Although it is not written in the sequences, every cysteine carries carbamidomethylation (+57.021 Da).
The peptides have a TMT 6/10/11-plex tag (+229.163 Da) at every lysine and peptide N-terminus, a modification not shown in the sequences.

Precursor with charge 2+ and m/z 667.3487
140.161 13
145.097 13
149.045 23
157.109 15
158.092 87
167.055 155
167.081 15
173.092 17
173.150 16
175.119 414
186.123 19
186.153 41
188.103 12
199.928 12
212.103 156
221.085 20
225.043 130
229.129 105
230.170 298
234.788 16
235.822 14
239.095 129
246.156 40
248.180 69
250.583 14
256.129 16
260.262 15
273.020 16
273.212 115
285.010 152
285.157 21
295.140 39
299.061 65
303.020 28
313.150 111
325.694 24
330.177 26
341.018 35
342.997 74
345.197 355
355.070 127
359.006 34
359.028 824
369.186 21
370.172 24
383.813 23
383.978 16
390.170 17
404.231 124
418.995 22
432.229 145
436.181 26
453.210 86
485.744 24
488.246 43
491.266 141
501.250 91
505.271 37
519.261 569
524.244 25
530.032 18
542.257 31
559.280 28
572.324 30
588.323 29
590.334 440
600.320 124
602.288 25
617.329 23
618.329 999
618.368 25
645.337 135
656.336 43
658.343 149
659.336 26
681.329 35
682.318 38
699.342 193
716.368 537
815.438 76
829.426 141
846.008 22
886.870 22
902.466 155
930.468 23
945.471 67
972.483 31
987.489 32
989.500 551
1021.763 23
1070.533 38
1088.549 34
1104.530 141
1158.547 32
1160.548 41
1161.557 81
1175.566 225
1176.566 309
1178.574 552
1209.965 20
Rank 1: DSSVPNTGTAR (prob. 99%)
PTMs: only the fixed ones
Chemical formula: C51[13C]4H93N16[15N]O21
Calculated mass: 1332.6836 Da
Precursor error: -0.6 ppm
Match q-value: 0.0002
From protein: Complement C5 (C5, P01031)
Protein positions: 1236-1246
Species: Homo sapiens
Observed mass: 1332.683 Da
Assignments: 145.097 internal-TA-CO | 157.109 y1-H2O | 158.092 y1-NH3 | 173.092 internal-TA | 175.119 y1 | 212.103 internal-PN | 229.129 y2-NH3 | 230.170 cleaved tag | 246.156 y2 | 295.140 internal-PNT-H2O | 313.150 internal-PNT | 330.177 y3-NH3 | 345.197 b1 | 370.172 internal-PNTG | 432.229 b2 | 488.246 y5-NH3 | 491.266 a3 | 501.250 b3-H2O | 505.271 y5 | 519.261 b3 | 542.257 internal-PNTGTA | 590.334 a4 | 600.320 b4-H2O | 602.288 y6-NH3 | 618.329 b4 | 658.343 precursor-H2O²⁺ | 699.342 y7-NH3 | 716.368 y7 | 815.438 y8 | 829.426 b6 | 902.466 y9 | 930.468 b7 | 987.489 b8 | 989.500 y10 | 1070.533 b9-H2O | 1088.549 b9

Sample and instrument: The sample comes from Homo sapiens. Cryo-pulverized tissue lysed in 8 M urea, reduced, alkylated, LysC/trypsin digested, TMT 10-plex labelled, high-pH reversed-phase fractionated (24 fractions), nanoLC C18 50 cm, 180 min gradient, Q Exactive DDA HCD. Proteins were proteolysed with trypsin. Fragmentation: HCD; instrument: Q Exactive.